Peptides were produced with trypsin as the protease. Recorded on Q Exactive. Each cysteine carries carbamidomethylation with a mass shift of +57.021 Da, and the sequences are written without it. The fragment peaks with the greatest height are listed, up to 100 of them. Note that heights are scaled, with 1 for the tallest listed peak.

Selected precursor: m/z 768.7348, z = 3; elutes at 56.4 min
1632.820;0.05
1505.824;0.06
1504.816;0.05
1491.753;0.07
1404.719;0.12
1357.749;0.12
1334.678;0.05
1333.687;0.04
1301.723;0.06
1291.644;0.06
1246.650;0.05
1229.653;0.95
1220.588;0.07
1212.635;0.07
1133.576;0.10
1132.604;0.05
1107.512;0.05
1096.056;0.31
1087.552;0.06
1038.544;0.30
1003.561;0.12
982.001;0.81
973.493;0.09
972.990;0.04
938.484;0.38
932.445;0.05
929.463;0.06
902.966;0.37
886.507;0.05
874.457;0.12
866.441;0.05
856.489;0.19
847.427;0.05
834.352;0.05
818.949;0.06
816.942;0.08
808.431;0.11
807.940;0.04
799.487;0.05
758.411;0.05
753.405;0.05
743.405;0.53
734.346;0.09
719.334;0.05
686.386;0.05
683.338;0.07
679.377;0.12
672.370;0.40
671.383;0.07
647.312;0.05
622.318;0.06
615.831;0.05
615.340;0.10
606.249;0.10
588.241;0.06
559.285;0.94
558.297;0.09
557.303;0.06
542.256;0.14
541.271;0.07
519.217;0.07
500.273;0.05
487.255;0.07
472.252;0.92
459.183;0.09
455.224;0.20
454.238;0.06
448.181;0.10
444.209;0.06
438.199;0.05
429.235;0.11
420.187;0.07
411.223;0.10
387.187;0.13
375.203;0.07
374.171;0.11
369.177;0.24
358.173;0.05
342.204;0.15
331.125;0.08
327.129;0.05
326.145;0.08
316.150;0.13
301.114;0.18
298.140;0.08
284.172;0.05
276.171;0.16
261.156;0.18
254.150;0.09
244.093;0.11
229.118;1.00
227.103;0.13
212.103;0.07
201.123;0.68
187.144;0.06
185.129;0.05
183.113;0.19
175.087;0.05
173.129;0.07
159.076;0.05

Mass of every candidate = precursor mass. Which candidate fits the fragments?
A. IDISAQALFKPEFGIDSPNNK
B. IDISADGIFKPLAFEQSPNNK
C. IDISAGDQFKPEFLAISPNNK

Pick C, IDISAGDQFKPEFLAISPNNK.

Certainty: 0.99
Matched peaks: 261.156 y2, 375.203 y3, 472.252 y4, 559.285 y5, 672.370 y6, 743.405 y7, 856.489 y8, 1003.561 y9, 1132.604 y10, 1229.653 y11, 1357.749 y12, 679.377 y12(2+), 1504.816 y13, 874.457 y15(2+), 902.966 y16(2+), 938.484 y17(2+), 982.001 y18(2+), 1038.544 y19(2+), 1096.056 y20(2+), 229.118 b2, 342.204 b3, 429.235 b4, 500.273 b5, 1632.820 b15, 358.173 y3-17, 454.238 y4-18, 455.224 y4-17, 541.271 y5-18, 542.256 y5-17, 558.297 y10-17(2+), 1212.635 y11-17, 972.990 y18-18(2+), 973.493 y18-17(2+), 1087.552 y20-17(2+), 411.223 b4-18, 201.123 a2, 159.076 int SA, 185.129 int LA, 212.103 int PN, 227.103 int PE, 244.093 int DQ, 276.171 int FK, 298.140 int DIS-18, 301.114 int GDQ, 316.150 int DIS, 326.145 int PNN, 331.125 int SAGD, 374.171 int PEF, 387.187 int DISA, 448.181 int GDQF, 487.255 int PEFL, 671.383 int PEFLAI, 1505.824 y13 iso1